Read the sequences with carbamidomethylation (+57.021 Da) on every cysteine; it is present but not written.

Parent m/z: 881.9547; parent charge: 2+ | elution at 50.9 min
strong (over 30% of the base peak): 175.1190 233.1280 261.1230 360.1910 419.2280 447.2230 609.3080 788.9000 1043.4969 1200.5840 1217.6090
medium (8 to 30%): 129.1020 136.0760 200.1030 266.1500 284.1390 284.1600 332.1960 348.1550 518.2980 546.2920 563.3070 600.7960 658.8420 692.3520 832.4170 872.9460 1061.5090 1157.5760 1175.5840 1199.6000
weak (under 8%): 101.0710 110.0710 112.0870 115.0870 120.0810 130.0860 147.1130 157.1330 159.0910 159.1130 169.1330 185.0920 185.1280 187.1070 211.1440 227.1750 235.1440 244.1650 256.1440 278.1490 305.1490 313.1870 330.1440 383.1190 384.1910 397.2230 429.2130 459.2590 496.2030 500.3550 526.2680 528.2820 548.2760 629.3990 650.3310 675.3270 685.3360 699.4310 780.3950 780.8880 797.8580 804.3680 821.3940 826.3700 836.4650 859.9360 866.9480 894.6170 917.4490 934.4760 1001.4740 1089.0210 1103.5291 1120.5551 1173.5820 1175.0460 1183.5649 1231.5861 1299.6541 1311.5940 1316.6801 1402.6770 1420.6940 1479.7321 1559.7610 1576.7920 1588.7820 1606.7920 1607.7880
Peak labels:
ion	m/z
immonium R-NH3	112.0870
immonium Y	136.0760
immonium W	159.0910
a2	159.1130
y1	175.1190
int(SP)	185.0920
b2	187.1070
int(PY-CO)	233.1280
int(PW-CO)	256.1440
int(PY)	261.1230
b3-H2O	266.1500
int(PW)	284.1390
b3	284.1600
int(SPY-H2O)	330.1440
int(SPY)	348.1550
int(PYV)	360.1910
int(PWI)	397.2230
a4	419.2280
b4-H2O	429.2130
b4	447.2230
a5	518.2980
int(PWIE)	526.2680
b5-H2O	528.2820
b5	546.2920
y4	563.3070
y9-NH3^2	600.7960
y9^2	609.3080
y10-NH3^2	650.3310
y10^2	658.8420
y5-NH3	675.3270
y5	692.3520
y12^2	788.9000
y6-NH3	804.3680
y6	821.3940
y13^2	832.4170
parent-H2O^2	872.9460
y7-NH3	917.4490
y7	934.4760
y8-NH3	1103.5291
y8	1120.5551
y9-H2O	1199.6000
b10	1200.5840
y9	1217.6090
y10-NH3	1299.6541
y10	1316.6801
y11	1479.7321
y12-NH3	1559.7610
y12	1576.7920
b13	1588.7820
Proposed sequence: VSPYVPWIEETMRR (firm)
Share of listed intensity explained: 75% | Backbone bonds with an ion: 11 of 13 | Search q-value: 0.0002

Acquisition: Digestion of the proteins employed trypsin. Note that the instrument was Q Exactive HF-X.